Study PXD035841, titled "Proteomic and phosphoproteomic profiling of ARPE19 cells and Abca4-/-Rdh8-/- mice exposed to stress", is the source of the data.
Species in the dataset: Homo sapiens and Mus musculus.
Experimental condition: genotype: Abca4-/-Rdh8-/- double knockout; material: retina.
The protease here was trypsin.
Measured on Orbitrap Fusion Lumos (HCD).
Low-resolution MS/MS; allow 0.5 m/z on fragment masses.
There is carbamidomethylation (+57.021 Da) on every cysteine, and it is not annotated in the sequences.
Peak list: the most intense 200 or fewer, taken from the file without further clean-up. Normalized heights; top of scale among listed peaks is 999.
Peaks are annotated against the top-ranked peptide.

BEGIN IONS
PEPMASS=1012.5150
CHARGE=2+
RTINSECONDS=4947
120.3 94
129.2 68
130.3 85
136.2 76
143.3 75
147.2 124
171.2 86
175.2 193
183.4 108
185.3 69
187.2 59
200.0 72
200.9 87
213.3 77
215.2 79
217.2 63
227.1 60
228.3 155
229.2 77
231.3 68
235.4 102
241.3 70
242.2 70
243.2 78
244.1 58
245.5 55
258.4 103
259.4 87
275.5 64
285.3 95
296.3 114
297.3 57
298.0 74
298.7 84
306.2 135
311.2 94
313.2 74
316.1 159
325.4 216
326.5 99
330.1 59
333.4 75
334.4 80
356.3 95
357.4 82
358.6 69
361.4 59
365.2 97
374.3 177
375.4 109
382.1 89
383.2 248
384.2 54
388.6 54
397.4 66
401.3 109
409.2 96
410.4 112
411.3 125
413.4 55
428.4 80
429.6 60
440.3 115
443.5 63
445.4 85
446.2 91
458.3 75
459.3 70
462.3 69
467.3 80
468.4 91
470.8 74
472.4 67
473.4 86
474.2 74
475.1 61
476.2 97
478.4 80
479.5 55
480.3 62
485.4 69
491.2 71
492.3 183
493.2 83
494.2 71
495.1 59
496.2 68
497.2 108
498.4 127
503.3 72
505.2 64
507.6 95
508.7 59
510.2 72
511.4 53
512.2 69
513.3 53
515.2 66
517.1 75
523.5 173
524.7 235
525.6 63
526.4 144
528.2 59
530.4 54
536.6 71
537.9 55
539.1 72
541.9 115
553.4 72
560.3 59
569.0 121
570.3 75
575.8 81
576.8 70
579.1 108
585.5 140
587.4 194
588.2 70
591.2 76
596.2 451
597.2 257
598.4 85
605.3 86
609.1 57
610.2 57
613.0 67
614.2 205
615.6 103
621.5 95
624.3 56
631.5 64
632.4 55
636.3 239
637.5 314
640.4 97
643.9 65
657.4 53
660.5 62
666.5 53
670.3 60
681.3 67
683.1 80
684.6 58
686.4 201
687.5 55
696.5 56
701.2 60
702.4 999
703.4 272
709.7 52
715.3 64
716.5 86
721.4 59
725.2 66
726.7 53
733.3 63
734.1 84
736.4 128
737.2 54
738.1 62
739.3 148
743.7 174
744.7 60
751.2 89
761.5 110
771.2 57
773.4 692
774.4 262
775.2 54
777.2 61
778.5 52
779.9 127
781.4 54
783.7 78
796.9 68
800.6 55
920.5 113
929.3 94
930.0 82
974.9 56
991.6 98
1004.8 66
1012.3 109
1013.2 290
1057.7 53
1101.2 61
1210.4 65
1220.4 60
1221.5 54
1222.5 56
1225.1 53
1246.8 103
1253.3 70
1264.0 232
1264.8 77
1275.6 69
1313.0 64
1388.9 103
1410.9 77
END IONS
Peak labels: 175.2 y1 +R | 306.2 y2 +M | 492.3 y3 +W | 605.3 y4 +L | 702.4 y5 +P | 773.4 y6 +A | 316.1 b3 +EEG | 614.2 b6 +LNA | 761.5 b7 +F | 587.4 y4-H2O | 596.2 b6-H2O | 401.3 a4 | 136.2 Imm-Y | 588.2 y4-H2O 13C | 703.4 y5 13C | 774.4 y6 13C
Call: EEGLNAFYK[Carbamyl]GVAPLWMR
Reliability: very likely
PTMs: carbamylation on K9
Elemental formula: C93H138N24O25S
Theoretical neutral mass: 2022.9986 Da
Precursor error: +8.3 ppm
Explained intensity: 21%
Bond coverage: 9 of 16
Protein match: Solute carrier family 25 member 3 (Slc25a3, Q8VEM8)
Location: 205-221
Organism: Mus musculus
Measured neutral mass: 2023.015 Da